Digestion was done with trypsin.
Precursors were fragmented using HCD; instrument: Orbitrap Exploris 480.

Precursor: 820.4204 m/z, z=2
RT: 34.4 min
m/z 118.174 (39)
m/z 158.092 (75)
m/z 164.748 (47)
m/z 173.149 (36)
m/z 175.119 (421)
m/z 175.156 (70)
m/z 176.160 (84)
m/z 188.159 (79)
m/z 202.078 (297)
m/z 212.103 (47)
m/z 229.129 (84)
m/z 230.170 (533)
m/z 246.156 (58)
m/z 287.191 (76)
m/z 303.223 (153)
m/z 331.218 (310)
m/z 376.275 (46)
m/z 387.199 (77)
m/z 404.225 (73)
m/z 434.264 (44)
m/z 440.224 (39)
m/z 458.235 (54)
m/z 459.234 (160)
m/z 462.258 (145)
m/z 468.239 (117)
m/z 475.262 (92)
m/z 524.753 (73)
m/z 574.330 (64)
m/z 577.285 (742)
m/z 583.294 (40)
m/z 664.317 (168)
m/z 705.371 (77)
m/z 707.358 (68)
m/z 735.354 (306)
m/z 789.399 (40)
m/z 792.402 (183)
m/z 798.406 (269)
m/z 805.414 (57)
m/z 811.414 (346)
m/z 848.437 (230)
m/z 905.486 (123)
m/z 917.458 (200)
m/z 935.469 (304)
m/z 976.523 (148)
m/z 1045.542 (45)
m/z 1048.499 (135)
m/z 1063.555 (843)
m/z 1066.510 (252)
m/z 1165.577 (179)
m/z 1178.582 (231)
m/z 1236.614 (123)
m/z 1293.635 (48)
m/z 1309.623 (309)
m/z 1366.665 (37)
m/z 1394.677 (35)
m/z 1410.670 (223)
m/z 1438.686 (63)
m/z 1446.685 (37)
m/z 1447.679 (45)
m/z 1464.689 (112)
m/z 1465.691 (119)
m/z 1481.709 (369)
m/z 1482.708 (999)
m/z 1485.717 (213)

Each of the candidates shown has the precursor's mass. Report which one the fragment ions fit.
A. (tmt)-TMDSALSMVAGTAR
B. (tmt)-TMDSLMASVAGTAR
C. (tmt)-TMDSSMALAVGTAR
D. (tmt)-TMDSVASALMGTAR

A fits best. Matching b and y ions: 24 for A, 18 for B, 16 for C and 14 for D.

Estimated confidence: 0.99
Peak annotations: 158.092 y1-NH3 | 175.119 y1 | 229.129 y2-NH3 | 230.170 whole tag | 246.156 y2 | 303.223 a1 | 331.218 b1 | 387.199 y4-NH3 | 404.225 y4 | 434.264 a2 | 458.235 y5-NH3 | 462.258 b2 | 475.262 y5 | 574.330 y6 | 577.285 b3 | 664.317 b4 | 705.371 y7 | 707.358 a5 | 735.354 b5 | 792.402 y8 | 811.414 p-H2O++ | 848.437 b6 | 905.486 y9 | 917.458 b7-H2O | 935.469 b7 | 976.523 y10 | 1045.542 y11-H2O | 1048.499 b8-H2O | 1063.555 y11 | 1066.510 b8 | 1165.577 b9 | 1178.582 y12 | 1236.614 b10 | 1293.635 b11 | 1309.623 y13 | 1394.677 b12